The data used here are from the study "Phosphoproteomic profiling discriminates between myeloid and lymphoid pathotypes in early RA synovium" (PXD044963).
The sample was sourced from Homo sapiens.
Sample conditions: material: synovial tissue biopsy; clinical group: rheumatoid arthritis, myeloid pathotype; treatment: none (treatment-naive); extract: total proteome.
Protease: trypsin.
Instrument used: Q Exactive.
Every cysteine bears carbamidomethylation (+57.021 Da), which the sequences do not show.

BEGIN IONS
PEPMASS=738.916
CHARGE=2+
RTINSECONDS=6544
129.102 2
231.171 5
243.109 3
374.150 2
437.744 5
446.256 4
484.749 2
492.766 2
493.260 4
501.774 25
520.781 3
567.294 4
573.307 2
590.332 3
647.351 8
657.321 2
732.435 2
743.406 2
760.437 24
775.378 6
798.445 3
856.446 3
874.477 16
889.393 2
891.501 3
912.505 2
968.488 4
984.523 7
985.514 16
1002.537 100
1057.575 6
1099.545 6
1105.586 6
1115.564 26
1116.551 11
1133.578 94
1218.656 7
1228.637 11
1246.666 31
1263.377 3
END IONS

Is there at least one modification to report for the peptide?
Negative.

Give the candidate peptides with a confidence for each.
- KVTFNGLNQMIVI (prob. 99%)

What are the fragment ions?
mz,ion
231.171,y2
590.332,b5
647.351,b6
760.437,b7
874.477,b8
437.744,b8(2+)
1002.537,b9
501.774,b9(2+)
1133.578,b10
567.294,b10(2+)
1246.666,b11
573.307,b5-NH3
743.406,b7-NH3
984.523,b9-H2O
985.514,b9-NH3
492.766,b9-H2O(2+)
493.260,b9-NH3(2+)
1115.564,b10-H2O
1116.551,b10-NH3
1105.586,a10
243.109,internal NQ
374.150,internal NQM

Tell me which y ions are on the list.
y2.

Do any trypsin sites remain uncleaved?
n = 1; after K1.

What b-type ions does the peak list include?
b5, b6, b7, b8, b9, b10 and b11.